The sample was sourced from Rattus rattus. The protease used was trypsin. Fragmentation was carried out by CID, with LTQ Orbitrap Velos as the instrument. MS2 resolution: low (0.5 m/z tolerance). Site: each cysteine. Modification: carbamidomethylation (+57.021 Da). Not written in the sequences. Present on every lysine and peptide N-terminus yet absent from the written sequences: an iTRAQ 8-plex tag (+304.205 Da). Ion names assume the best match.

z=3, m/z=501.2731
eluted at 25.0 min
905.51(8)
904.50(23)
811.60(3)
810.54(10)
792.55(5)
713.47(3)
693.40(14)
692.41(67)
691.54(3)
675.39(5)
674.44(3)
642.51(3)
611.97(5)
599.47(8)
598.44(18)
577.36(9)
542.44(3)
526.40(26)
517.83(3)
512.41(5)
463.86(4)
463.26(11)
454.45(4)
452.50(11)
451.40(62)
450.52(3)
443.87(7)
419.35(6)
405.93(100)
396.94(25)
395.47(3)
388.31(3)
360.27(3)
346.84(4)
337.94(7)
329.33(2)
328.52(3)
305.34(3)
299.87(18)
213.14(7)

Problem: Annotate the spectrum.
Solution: 451.40 = y1 | 598.44 = y2 | 299.87 = y2 2+ | 713.47 = y3 | 810.54 = y4 | 405.93 = y4 2+ | 463.26 = y5 2+ | 542.44 = y7 2+ | 419.35 = b1 | 577.36 = b3 | 692.41 = b4 | 346.84 = b4 2+ | 395.47 = b5 2+ | 904.50 = b6 | 526.40 = b7 2+ | 792.55 = y4-H2O | 396.94 = y4-H2O 2+ | 674.44 = b4-H2O | 675.39 = b4-NH3 | 443.87 = b6-H2O 2+ | 452.50 = y1 iso1 | 599.47 = y2 iso1 | 693.40 = b4 iso1 | 811.60 = y4 iso1 | 905.51 = b6 iso1

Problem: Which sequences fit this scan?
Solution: NGTDPDFK [99%]